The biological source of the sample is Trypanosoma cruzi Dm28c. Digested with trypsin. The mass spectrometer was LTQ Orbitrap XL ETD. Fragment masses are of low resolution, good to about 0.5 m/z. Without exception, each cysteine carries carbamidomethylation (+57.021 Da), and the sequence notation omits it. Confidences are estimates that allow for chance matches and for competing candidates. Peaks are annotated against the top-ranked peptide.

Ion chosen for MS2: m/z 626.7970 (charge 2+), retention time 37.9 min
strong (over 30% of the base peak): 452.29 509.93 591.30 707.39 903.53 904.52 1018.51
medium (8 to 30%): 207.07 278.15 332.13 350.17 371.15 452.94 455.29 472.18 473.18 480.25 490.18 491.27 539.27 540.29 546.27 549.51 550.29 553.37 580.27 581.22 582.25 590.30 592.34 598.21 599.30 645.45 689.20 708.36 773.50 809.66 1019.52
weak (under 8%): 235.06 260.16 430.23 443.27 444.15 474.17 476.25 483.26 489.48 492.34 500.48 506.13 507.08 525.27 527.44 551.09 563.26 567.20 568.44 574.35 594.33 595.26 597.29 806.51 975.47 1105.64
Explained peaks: 278.15 [y2], 480.25 [y4], 707.39 [y6], 806.51 [y7], 903.53 [y8], 452.29 [y8^2+], 1018.51 [y9], 509.93 [y9^2+], 1105.64 [y10], 553.37 [y10^2+], 235.06 [b2], 350.17 [b3], 546.27 [b5], 645.45 [b6], 773.50 [b7], 975.47 [b9], 260.16 [y2-H2O], 590.30 [y5-H2O], 591.30 [y5-NH3], 443.27 [y8-H2O^2+], 332.13 [b3-H2O], 430.23 [b4-NH3], 207.07 [a2], 592.34 [y5-NH3 iso1], 708.36 [y6 iso1], 904.52 [y8 iso1], 1019.52 [y9 iso1]
Leading candidate: FSDPVVQSDMK [confident]
Mods: none; Elemental formula: C54H85N13O19S; Theoretical neutral mass: 1251.5805 Da; Error: -0.9 ppm; Order taken from the database: S8-D9, M10-K11